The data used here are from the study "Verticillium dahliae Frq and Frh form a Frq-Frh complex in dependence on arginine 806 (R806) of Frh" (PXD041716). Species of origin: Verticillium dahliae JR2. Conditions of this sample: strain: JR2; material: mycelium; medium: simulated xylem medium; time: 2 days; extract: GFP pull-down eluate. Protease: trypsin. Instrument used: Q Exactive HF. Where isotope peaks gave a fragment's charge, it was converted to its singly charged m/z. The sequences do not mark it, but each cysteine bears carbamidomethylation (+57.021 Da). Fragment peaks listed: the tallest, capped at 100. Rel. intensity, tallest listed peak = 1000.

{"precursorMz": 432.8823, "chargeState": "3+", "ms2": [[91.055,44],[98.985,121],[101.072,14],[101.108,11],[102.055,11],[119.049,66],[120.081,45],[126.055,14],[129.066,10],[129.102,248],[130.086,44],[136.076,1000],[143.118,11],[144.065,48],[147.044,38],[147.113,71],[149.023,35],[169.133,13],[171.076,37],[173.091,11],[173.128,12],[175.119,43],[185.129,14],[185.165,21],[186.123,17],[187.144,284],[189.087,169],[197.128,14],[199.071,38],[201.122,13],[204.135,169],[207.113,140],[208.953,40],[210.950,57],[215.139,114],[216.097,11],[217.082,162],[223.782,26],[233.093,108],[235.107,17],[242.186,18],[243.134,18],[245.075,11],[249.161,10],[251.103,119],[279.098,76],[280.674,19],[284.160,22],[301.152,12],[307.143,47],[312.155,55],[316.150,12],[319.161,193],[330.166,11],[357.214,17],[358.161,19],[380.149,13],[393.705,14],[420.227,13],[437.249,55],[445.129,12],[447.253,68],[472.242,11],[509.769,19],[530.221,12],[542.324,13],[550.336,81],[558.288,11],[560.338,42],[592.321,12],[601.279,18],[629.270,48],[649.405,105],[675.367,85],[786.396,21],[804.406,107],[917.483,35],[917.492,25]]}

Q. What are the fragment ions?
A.
136.076  immonium Y
187.144  internal TL-CO
129.102  y1-H2O
319.161  y3
189.087  internal DT-CO
204.135  y2
217.082  internal DT
251.103  a2
215.139  internal TL
804.406  y7
675.367  y6
279.098  b2
147.113  y1
447.253  y4
312.155  internal DTL-H2O
130.086  y1-NH3
560.338  y5
199.071  internal DT-H2O
917.492  y8
786.396  y7-H2O
358.161  internal LED
509.769  y9^2
280.674  y5^2
243.134  internal LE
242.186  internal LK
186.123  y2-H2O
357.214  internal DLK
393.705  y7-H2O^2
197.128  internal TL-H2O
380.149  b3
301.152  y3-H2O
245.075  internal ED
558.288  y10-H2O^2
330.166  internal DTL
472.242  internal DLKN[Deamidated]
102.055  immonium E
101.108  immonium K

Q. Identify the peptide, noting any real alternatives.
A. {"YDTLEDLKN[Deamidated]GK": 0.99}

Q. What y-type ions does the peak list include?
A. y1, y2, y3, y4, y5, y6, y7, y8 and y9.

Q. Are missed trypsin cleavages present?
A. Missed cleavages: 1; C-terminal to K8.